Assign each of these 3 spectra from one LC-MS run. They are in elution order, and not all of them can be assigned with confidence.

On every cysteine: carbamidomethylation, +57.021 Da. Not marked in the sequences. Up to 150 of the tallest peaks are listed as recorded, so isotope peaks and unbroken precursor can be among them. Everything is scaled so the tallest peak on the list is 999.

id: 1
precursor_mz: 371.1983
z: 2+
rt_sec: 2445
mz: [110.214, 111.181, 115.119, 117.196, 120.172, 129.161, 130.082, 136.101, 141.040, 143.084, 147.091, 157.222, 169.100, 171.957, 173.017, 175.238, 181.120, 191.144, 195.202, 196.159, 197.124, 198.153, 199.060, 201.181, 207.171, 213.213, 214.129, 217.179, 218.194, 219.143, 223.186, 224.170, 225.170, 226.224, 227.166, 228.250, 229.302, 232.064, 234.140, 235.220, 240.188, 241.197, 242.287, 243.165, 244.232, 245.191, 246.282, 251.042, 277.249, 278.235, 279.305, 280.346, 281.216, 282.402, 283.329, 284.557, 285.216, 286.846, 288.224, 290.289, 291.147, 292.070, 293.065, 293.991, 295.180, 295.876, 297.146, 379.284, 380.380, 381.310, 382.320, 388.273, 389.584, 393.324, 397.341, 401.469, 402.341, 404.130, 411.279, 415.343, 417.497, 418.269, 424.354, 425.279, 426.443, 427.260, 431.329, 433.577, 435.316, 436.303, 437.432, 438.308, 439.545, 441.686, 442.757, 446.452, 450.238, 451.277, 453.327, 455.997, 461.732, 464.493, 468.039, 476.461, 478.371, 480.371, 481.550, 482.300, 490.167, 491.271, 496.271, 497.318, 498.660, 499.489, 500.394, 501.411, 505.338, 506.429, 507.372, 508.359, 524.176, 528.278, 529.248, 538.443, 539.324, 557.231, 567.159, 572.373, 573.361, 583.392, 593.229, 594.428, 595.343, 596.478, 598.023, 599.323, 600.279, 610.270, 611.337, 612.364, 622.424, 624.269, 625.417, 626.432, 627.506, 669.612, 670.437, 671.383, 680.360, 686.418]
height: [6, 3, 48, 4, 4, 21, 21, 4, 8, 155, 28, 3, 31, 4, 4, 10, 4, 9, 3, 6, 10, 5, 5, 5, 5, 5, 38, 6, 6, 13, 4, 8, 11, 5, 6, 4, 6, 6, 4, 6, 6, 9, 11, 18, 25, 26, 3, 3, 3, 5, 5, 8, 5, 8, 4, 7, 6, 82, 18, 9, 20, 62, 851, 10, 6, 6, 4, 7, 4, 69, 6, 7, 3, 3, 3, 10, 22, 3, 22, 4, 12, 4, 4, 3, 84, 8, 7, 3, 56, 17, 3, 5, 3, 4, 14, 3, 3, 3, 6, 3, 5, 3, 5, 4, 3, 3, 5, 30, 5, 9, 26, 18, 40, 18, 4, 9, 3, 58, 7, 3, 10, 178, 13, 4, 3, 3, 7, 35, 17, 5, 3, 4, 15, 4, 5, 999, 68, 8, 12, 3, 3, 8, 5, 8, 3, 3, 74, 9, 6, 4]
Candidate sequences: {"AAAFYAK": "85%", "other": "15%"}
Modified residues: none
Explained intensity: 34%
Backbone bonds with an ion: 2 of 6
Precursor neutral mass: 740.382 Da
Explained peaks: 599.323 y5, 528.278 y4, 143.084 b2, 130.082 y1-NH3

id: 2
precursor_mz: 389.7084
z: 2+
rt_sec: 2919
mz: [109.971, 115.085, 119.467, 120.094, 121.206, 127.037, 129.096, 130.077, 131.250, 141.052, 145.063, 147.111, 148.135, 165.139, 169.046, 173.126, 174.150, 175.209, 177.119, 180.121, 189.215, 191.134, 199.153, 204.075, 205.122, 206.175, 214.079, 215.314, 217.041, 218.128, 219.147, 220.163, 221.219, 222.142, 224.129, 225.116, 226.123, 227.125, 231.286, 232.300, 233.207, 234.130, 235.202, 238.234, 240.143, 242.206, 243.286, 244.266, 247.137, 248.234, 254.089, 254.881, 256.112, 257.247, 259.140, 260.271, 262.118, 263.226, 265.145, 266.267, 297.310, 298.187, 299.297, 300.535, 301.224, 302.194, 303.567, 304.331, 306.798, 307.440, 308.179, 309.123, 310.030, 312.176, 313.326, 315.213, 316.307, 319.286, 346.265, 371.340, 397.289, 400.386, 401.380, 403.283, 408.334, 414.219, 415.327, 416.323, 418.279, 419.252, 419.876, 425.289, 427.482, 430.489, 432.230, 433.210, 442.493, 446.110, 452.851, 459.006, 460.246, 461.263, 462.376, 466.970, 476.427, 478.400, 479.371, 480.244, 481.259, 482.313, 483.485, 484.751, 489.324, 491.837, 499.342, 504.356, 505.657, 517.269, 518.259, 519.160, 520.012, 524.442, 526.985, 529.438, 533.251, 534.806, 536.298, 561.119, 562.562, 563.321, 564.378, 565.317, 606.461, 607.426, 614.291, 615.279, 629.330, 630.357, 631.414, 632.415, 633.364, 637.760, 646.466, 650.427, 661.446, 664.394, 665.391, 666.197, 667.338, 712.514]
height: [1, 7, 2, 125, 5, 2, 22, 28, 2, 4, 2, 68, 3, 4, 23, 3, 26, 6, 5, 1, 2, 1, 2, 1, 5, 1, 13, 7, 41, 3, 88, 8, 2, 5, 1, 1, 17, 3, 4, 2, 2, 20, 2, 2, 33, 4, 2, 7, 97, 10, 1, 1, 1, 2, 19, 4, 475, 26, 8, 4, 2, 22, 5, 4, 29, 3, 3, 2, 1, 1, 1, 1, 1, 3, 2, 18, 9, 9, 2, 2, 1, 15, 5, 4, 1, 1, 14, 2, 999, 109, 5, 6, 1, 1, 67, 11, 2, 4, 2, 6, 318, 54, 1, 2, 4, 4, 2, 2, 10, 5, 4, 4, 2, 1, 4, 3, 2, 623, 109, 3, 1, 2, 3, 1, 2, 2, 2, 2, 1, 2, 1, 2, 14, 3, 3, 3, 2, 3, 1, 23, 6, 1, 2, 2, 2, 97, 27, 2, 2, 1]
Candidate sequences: {"GGFVVGDK": "98%"}
Modified residues: none
Explained intensity: 38%
Backbone bonds with an ion: 4 of 7
Precursor neutral mass: 777.402 Da
Explained peaks: 517.269 b6, 262.118 b3, 460.246 b5, 147.111 y1, 234.130 a3, 614.291 b7-H2O

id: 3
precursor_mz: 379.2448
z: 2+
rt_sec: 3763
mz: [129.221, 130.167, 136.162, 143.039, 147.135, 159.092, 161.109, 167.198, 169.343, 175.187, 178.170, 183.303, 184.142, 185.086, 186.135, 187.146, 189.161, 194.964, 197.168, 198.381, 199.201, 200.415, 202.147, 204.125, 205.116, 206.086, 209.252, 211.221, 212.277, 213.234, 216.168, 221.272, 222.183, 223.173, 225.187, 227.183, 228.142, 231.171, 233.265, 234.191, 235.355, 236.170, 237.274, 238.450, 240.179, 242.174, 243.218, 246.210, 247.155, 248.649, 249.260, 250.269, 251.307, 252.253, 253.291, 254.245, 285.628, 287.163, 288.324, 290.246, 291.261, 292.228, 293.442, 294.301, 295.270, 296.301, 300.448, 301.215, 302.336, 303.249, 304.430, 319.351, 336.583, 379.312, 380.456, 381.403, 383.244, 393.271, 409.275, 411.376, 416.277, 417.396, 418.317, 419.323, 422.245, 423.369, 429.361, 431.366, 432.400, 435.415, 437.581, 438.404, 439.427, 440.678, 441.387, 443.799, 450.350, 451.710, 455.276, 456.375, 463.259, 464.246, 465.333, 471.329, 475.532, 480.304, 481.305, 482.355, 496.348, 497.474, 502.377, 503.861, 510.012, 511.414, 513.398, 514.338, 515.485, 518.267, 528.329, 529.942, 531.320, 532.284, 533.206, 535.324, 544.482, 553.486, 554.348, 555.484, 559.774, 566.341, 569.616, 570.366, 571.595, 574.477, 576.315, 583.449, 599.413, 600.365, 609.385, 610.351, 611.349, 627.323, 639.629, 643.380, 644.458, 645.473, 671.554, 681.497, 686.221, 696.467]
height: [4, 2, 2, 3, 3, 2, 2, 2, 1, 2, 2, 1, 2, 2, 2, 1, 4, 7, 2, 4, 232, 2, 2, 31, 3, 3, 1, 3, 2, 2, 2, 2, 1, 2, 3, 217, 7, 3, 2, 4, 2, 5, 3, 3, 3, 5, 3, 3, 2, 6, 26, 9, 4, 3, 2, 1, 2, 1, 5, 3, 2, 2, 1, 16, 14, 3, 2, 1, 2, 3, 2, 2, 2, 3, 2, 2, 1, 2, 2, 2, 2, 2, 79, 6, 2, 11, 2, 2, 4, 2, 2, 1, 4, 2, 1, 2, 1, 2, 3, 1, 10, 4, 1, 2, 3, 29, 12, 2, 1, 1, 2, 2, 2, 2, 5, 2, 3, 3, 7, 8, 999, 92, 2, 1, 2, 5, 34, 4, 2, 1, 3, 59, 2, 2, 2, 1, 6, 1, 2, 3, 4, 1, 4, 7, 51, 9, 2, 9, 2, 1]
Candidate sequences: {"IIIVDGK": "80%", "LILVDGK": "5%", "LLLVDGK": "5%"}
Precursor neutral mass: 756.475 Da
Explained peaks (best match): 531.320 y5, 227.183 b2, 554.348 b5

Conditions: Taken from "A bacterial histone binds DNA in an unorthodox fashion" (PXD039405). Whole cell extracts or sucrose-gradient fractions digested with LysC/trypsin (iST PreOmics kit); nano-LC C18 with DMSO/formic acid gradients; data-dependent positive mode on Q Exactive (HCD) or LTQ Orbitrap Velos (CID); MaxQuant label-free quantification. The sample: organism: Bdellovibrio bacteriovorus; material: cells; extract: sucrose gradient top fraction (soluble cytosolic proteins); method: LTQ Orbitrap Velos, CID, 120 min stepped gradient. Proteins were subjected to digestion with trypsin. MS2 fragmentation method: CID.